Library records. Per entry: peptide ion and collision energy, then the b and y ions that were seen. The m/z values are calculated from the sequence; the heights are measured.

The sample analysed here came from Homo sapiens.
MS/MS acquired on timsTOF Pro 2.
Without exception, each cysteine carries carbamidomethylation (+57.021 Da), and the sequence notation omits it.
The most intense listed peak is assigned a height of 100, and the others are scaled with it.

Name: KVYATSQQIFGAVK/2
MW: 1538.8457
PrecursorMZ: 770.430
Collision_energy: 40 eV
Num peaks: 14
374.240 100 y4
521.308 68 y5
563.319 59 b5
634.392 84 y6
762.451 64 y7
778.409 81 b7
890.509 18 y8
906.468 41 b8
977.541 51 y9
1019.552 29 b9
1078.589 78 y10
1149.626 68 y11
1166.620 38 b10
1312.690 64 y12

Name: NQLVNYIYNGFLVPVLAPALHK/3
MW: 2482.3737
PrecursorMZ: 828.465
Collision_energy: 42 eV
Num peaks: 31
284.172 10 y2
356.193 7 b3
397.256 6 y3
455.261 7 b4
468.293 11 y4
473.298 13 y9++
522.832 14 y10++
565.346 23 y5
569.304 7 b5
636.383 11 y6
681.419 10 y13++
732.367 6 b6
749.467 38 y7
845.452 7 b7
848.535 6 y8
876.514 7 y16++
945.588 100 y9
958.046 8 y17++
1008.515 5 b8
1015.067 5 y18++
1044.656 6 y10
1121.143 4 y20++
1122.558 3 b9
1157.740 8 y11
1179.579 5 b10
1326.648 3 b11
1361.830 5 y13
1439.732 5 b12
1538.800 3 b13
1635.853 1 b14
1638.937 3 y15

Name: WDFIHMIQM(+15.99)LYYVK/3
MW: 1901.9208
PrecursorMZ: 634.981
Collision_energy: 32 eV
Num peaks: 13
572.308 58 y4
602.809 100 y9++
671.338 76 y10++
685.392 55 y5
699.325 57 b5
801.415 39 y12++
830.365 45 b6
832.427 10 y6
858.928 90 y13++
943.449 10 b7
960.486 58 y7
1073.570 18 y8
1204.610 34 y9

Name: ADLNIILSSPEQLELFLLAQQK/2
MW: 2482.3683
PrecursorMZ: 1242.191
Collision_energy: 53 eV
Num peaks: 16
403.230 100 y3
414.198 79 b4
474.267 87 y4
527.282 46 b5
587.351 49 y5
640.366 61 b6
700.435 75 y6
753.451 78 b7
840.483 48 b8
847.504 71 y7
927.515 58 b9
960.588 41 y8
1089.630 57 y9
1202.714 20 y10
1330.773 20 y11
1556.868 43 y13

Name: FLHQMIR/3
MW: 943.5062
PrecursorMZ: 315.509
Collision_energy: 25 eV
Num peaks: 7
288.203 27 y2
342.684 100 y5++
398.219 29 b3
399.226 24 y6++
419.243 33 y3
547.302 36 y4
684.361 46 y5

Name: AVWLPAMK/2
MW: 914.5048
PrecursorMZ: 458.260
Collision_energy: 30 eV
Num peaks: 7
278.153 35 y2
349.190 31 y3
357.192 29 b3
446.243 100 y4
559.327 82 y5
638.366 46 b6
745.407 41 y6

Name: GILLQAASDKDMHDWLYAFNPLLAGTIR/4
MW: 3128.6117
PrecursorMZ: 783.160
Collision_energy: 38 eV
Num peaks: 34
284.197 40 b3
389.251 24 y3
397.281 6 b4
420.769 42 y8++
446.272 49 y4
477.790 21 y9++
499.287 17 b10++
517.309 58 y5
525.340 24 b5
596.377 17 b6
630.393 69 y6
667.414 20 b7
690.851 17 b13++
743.477 34 y7
748.364 17 b14++
754.446 12 b8
840.530 95 y8
841.404 19 b15++
869.473 10 b9
897.946 30 b16++
954.573 12 y9
979.477 18 b17++
997.568 5 b10
1014.996 100 b18++
1088.530 14 b19++
1101.641 13 y10
1112.595 6 b11
1145.552 42 b20++
1172.679 10 y11
1188.594 14 y20++
1243.635 8 b12
1250.620 15 b22++
1380.694 14 b13
1495.721 2 b14